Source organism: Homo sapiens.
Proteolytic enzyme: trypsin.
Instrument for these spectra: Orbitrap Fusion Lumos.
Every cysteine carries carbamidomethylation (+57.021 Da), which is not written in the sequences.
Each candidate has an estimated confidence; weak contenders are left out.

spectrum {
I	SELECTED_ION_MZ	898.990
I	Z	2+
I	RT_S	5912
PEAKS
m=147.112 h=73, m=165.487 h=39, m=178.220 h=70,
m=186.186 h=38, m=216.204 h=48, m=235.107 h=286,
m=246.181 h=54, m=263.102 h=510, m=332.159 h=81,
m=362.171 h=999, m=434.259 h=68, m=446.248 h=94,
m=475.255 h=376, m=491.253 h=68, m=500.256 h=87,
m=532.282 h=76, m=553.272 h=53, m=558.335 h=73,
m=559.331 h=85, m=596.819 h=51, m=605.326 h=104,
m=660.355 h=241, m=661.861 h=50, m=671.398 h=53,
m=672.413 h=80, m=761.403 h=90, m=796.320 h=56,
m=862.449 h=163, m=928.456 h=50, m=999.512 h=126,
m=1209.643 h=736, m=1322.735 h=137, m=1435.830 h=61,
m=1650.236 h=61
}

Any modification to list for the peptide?
None.

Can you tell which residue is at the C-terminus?
It is lysine (K).

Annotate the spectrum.
ion	m/z
y1	147.112
y2	246.181
y4	434.259
y6	660.355
y7	761.403
y8	862.449
y9	999.512
y9++	500.256
y11	1209.643
y11++	605.326
y12	1322.735
y12++	661.861
b2	263.102
b3	362.171
b4	475.255
y9-H2O++	491.253
y11-NH3++	596.819
a2	235.107

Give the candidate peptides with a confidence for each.
DFVIIPLHTTPETSVK
Match probability: 99%